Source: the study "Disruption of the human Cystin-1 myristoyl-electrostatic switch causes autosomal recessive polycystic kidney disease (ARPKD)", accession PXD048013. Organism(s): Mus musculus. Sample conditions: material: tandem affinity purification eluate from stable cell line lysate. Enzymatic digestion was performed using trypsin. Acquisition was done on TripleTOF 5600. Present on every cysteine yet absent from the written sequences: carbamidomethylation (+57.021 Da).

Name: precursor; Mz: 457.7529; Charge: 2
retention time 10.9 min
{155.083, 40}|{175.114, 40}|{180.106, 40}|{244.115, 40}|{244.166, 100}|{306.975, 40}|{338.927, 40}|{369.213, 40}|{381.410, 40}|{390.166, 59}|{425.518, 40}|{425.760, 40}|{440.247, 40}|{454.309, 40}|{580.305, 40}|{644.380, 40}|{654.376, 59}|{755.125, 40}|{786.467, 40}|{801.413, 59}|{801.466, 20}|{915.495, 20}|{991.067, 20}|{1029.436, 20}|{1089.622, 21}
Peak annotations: 244.166 y2, 390.166 b3, 654.376 y6, 801.413 y7, 454.309 y4
Match: IM[Oxidation]EAPIPK
Est. probability: 99%
Also possible: none found
Modified residues: oxidation on M2
Formula: C41H71N9O12S
Theoretical neutral mass: 913.4943 Da
Precursor mass error: -3.3 ppm
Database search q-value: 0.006
Observed mass: 913.491 Da